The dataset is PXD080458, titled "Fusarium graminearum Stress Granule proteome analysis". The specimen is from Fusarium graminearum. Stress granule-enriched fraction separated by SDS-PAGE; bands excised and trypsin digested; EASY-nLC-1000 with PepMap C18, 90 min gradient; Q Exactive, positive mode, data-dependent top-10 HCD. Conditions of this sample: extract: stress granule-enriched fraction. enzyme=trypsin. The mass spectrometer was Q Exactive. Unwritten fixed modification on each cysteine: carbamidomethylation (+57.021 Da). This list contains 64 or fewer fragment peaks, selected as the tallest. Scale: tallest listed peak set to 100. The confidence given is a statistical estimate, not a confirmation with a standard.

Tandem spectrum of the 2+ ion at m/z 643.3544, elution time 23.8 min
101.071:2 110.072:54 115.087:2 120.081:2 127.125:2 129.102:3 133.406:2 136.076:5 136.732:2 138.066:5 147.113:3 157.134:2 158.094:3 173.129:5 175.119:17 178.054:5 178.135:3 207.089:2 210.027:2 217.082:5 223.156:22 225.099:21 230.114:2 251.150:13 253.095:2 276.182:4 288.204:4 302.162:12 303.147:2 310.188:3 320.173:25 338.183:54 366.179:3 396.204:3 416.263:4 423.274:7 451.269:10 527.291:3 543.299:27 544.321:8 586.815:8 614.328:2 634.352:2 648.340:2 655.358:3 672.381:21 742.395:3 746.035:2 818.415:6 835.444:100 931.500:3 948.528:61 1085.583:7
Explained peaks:
  175.119 y1 +R
  288.204 y2 +L
  416.263 y3 +Q
  544.321 y4 +Q
  672.381 y5 +Q
  835.444 y6 +Y
  948.528 y7 +I
  1085.583 y8 +H
  543.299 y8++
  586.815 y9++ +S
  338.183 b3 +LSH
  451.269 b4 +I
  614.328 b5 +Y
  742.395 b6 +Q
  158.094 y1-NH3
  527.291 y4-NH3
  655.358 y5-NH3
  818.415 y6-NH3
  931.500 y7-NH3
  320.173 b3-H2O
  173.129 a2
  310.188 a3
  423.274 a4
  634.352 parent-H2O++
  207.089 int. SH-H2O
  223.156 int. HI-CO
  225.099 int. SH
  251.150 int. HI
  101.071 imm. Q
  110.072 imm. H
  136.076 imm. Y
Possible identities:
1. LSHIYQQQLR, probability 99%
Modifications: none
Calculated monoisotopic mass: 1284.6939 Da
Error: +0.3 ppm
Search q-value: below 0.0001
Protein's organism: Gibberella zeae
Precursor neutral mass: 1284.694 Da